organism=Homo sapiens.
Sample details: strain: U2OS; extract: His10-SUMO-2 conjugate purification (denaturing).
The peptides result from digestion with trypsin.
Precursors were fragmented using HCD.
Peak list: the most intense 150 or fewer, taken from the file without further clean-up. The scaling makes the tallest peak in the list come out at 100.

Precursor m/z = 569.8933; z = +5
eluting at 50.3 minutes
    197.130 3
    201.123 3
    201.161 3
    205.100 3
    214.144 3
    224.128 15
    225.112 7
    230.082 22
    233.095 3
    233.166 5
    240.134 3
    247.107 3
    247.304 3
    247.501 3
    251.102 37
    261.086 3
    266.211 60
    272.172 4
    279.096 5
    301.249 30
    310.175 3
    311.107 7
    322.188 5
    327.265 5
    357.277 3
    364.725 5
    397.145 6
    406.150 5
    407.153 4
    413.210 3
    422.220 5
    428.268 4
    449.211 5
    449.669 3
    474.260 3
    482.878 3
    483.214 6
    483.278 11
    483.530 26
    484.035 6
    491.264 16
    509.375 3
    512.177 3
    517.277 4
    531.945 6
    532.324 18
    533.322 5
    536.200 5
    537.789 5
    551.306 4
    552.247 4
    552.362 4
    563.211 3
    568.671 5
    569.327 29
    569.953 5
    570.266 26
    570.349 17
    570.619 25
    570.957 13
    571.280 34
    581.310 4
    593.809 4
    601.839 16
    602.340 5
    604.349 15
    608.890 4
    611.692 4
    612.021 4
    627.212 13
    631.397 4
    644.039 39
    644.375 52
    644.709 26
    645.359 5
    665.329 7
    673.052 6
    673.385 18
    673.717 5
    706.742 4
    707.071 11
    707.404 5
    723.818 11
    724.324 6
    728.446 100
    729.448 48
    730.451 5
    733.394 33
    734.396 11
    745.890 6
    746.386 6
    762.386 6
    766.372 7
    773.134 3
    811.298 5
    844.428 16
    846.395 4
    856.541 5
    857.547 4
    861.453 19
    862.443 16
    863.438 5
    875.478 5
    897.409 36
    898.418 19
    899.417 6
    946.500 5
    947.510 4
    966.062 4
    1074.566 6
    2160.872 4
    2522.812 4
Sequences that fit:
  YM[Oxidation]NSDTTSPELREHLAQKPVFLPR (confidence 99%)
Modifications: oxidation on M2
Molecular formula: C125H197N35O39S
Precursor error: +2.5 ppm
Share of listed intensity explained: 31%
Bond coverage: 12 of 23
Species: Homo sapiens
Precursor neutral mass: 2844.430 Da
Peak identities:
y2: 272.172
y4: 532.324
y5: 631.397
y6: 728.446
y6++: 364.725
y7: 856.541
y15+++: 611.692
y16+++: 644.039
y17+++: 673.052
y18+++: 706.742
b2: 311.107
b4: 512.177
b5: 627.212
b2-CH4SO: 247.107
b5-CH4SO: 563.211
b7-H2O: 811.298
internal HLA: 322.188
internal PELREH: 762.386
y4 isotope: 533.322
y15+++ isotope: 612.021
y16+++ isotope: 644.375
y16+++ 2nd isotope: 644.709
y6 isotope: 729.448
y6 2nd isotope: 730.451
y7 isotope: 857.547